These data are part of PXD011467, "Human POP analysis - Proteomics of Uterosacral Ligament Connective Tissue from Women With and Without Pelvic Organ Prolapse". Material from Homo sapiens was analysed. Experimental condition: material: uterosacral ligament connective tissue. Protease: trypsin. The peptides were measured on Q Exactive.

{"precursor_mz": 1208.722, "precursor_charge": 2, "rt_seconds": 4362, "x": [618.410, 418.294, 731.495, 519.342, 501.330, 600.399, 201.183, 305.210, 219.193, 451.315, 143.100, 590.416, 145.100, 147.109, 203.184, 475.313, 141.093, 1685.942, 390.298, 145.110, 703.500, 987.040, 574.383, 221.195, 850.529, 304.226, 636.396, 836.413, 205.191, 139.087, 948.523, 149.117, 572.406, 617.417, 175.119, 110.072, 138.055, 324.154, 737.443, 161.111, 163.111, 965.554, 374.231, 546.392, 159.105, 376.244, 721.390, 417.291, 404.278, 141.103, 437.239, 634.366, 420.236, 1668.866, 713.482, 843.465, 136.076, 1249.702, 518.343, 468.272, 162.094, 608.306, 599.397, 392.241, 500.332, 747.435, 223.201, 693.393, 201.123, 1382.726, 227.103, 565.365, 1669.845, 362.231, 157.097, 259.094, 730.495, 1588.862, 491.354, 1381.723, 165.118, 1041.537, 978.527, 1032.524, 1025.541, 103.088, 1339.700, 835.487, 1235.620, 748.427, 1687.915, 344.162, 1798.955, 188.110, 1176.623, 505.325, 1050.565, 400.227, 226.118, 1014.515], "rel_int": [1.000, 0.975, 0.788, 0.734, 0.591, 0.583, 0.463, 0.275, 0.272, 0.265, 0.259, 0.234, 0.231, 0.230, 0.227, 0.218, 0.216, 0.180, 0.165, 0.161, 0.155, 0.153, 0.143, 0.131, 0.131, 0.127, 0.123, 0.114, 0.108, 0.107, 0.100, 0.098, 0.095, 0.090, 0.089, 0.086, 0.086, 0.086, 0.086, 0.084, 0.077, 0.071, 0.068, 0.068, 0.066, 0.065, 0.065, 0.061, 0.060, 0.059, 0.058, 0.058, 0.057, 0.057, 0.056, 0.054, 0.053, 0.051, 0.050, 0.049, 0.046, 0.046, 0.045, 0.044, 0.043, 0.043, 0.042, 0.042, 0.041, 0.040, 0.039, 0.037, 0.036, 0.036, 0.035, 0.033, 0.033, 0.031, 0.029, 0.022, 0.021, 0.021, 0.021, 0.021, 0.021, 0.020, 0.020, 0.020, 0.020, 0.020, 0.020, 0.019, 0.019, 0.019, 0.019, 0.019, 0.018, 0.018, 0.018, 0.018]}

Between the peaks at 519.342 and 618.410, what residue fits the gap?
Delta = 99.068; match: valine (V) (residue mass 99.068).

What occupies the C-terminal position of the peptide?
It is lysine (K).

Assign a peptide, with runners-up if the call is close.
{"(itraq8)-LTVLPPELGNLDLTGQK(itraq8)": "90%"}

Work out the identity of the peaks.
618.41: b3 | 418.29: b1 | 731.50: b4 | 519.34: b2 | 501.33: b2-H2O | 600.40: b3-H2O | 305.21: cleaved tag | 451.32: y1 | 590.42: a3 | 1685.94: y13 | 390.30: a1 | 703.50: a4 | 850.53: y5 | 636.40: y3 | 948.52: y6-NH3 | 324.15: PPE internal | 737.44: y4 | 965.55: y6 | 437.24: LPPE internal | 713.48: b4-H2O | 843.47: y13++ | 1249.70: y9 | 608.31: PPELGN internal | 201.12: TV internal | 227.10: PE internal | 1588.86: y12

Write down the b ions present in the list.
b1, b2, b3 and b4.

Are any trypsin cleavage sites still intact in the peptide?
None were missed.

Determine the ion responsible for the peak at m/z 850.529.
m/z 850.529 is identified as y5, representing the last 5 residues (LTGQK), charge 1+.

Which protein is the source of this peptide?
Ras suppressor protein 1 (RSU1, Q15404), residues 192 to 208.